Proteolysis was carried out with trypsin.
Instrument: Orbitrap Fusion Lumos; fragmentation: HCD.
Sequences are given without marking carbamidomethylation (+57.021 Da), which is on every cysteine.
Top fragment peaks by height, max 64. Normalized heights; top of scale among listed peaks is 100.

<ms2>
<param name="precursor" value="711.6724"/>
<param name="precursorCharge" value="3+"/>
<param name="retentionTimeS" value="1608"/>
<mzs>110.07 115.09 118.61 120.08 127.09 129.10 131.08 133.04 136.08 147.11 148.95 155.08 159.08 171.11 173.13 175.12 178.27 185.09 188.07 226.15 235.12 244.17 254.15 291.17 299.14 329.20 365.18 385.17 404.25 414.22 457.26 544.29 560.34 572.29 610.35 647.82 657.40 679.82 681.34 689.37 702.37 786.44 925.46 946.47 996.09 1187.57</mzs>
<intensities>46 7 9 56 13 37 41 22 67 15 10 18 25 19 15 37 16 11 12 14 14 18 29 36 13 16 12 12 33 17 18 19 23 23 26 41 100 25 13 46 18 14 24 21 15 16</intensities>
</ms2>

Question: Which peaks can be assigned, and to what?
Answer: 147.11 -> y1, 291.17 -> y3, 404.25 -> y4, 560.34 -> y6, 657.40 -> y7, 329.20 -> y7++, 786.44 -> y8, 946.47 -> y9, 159.08 -> b2, 572.29 -> b5, 925.46 -> b8, 1187.57 -> b10, 129.10 -> y1-H2O, 131.08 -> a2, 127.09 -> internal PG-CO, 155.08 -> internal PG, 171.11 -> internal LG, 254.15 -> internal PGV, 414.22 -> internal YLH, 110.07 -> H immonium, 120.08 -> F immonium, 133.04 -> C(cam) immonium, 136.08 -> Y immonium

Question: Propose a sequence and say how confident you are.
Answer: SAYLHPQQFDCEPGVLGSK (confident, 99%)

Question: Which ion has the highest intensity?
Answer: The m/z 657.40 peak is y7, meaning the last 7 residues (PGVLGSK), charge 1+.

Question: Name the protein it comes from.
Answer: Tripartite motif-containing protein 26 (TRIM26, Q12899), residues 343 to 361.

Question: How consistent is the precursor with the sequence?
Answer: Computed m/z 711.6738, giving -2.0 ppm error.